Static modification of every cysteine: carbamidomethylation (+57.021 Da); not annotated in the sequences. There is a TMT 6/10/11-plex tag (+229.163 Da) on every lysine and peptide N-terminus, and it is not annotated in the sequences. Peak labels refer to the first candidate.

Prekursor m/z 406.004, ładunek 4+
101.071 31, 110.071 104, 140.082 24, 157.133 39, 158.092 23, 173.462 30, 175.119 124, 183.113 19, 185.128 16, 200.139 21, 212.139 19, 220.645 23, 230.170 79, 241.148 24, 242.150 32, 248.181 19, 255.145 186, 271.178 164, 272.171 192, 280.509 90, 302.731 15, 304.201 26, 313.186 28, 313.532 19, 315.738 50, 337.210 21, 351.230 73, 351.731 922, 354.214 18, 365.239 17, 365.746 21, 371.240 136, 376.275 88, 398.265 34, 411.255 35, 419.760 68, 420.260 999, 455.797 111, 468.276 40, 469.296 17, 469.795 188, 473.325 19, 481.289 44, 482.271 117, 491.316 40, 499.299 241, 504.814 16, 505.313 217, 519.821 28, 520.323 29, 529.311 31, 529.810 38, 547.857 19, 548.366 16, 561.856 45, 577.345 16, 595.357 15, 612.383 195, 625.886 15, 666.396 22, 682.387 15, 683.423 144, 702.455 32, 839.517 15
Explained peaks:
m/z 175.119: y1 +R
m/z 272.171: y2 +P
m/z 371.240: y3 +V
m/z 499.299: y4 +Q
m/z 612.383: y5 +L
m/z 683.423: y6 +A
m/z 702.455: b2 +KD
m/z 351.731: b2(2+)
m/z 839.517: b3 +H
m/z 420.260: b3(2+)
m/z 280.509: b3(3+)
m/z 469.795: b4(2+) +V
m/z 313.532: b4(3+)
m/z 505.313: b5(2+) +A
m/z 337.210: b5(3+)
m/z 561.856: b6(2+) +L
m/z 625.886: b7(2+) +Q
m/z 158.092: y1-17
m/z 255.145: y2-17
m/z 354.214: y3-17
m/z 481.289: y4-18
m/z 482.271: y4-17
m/z 595.357: y5-17
m/z 666.396: y6-17
m/z 411.255: b3-18(2+)
m/z 157.133: int. AL-28
m/z 185.128: int. AL
m/z 242.150: int. LQ
m/z 313.186: int. ALQ
m/z 101.071: Imm-Q
m/z 110.071: Imm-H
m/z 230.170: intact tag
Candidate: KDHVALQVPR (confidence 0.99)
PTMs: only the fixed ones | Cleavages seen: 8 of 9 | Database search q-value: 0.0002 | Protein match: Protein chibby homolog 2 (CBY2, Q8NA61) | Position in protein: 231-240 | Precursor neutral mass: 1619.987 Da

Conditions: The sample derives from Homo sapiens. Recorded for this sample: material: sperm from semen; clinical group: normal. Proteolysis: trypsin. The instrument was Orbitrap Fusion, and the fragmentation method was HCD.